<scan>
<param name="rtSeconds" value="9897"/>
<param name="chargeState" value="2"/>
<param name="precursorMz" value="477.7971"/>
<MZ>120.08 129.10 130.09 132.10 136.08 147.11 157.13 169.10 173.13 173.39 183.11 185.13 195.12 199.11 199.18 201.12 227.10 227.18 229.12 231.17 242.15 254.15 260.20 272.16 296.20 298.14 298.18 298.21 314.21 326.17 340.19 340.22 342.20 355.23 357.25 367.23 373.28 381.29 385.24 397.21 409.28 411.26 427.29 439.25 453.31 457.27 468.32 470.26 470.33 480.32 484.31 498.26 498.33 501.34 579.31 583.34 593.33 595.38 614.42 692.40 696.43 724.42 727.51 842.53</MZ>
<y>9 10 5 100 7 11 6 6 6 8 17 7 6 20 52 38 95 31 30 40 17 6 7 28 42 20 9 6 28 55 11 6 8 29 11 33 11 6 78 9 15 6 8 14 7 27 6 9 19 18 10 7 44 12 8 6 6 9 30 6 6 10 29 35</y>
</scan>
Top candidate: ILSLAPEVL
Confidence in the match: 0.99
Could also be: none
PTMs: none; Formula: C45H79N9O13; Theoretical neutral mass: 953.5797 Da; Bonds covered: 7 of 8
Fragment assignments:
mz,ion
132.10,y1
385.24,int. LSLA
326.17,int. PEV
199.18,a2
498.33,b5
296.20,b3-H2O
231.17,y2
227.18,b2
272.16,int. SLA
314.21,b3
457.27,y4
298.14,int. APE
470.33,a5
480.32,b5-H2O
409.28,b4-H2O
439.25,y4-H2O
724.42,b7
397.21,int. APEV
595.38,b6
427.29,b4
342.20,y3-H2O
254.15,int. SLA-H2O
Probably co-isolated: LDILQILK, 2+, precursor 478.31. Ions: y1 147.11, b2 229.12, y2 260.20, y3 373.28, y4 501.34, b5 583.34, y5 614.42, b6 696.43, y6 727.51, y7 842.53

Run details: Experimental condition: organism: human gut microbiota; material: fecal microbes (stool). The protease here was trypsin. Fragmentation was carried out by HCD, with Orbitrap Fusion as the instrument.